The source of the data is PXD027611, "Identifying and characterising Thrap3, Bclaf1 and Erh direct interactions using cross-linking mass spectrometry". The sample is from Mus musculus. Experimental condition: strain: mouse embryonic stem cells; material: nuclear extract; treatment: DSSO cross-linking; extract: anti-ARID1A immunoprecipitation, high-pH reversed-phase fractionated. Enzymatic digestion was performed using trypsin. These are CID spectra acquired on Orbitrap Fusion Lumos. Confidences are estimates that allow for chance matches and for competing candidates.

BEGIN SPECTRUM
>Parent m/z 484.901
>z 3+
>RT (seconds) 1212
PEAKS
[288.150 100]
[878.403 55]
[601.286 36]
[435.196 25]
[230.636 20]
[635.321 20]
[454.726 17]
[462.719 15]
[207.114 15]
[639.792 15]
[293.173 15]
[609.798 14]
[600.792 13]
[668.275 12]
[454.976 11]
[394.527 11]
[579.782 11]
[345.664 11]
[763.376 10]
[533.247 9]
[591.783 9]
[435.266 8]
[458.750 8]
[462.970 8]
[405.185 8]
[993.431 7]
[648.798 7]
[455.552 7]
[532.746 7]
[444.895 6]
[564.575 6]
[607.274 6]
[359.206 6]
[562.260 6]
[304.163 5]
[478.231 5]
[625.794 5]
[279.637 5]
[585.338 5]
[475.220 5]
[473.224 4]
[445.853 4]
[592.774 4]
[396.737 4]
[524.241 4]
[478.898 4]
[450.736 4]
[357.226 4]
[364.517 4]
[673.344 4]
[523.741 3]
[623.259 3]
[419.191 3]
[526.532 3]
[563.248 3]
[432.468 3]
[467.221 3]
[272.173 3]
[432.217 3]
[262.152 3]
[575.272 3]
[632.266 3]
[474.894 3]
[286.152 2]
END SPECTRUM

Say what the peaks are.
304.163	y2
230.636	y3++
288.150	y4++
345.664	y5++
609.798	y10++
763.376	b7
878.403	b8
993.431	b9
575.272	b10++
639.792	b11++
286.152	y2-H2O
279.637	y4-NH3++
600.792	y10-H2O++
601.286	y10-NH3++
207.114	a2
478.898	prec-H2O+++

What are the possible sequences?
SFGSRVEN[Deamidated]DRER
Confidence: 99%

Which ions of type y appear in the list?
y2, y3, y4, y5 and y10.

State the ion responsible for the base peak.
What appears at m/z 288.150 is y4++, namely the last 4 residues (DRER), charge 2+.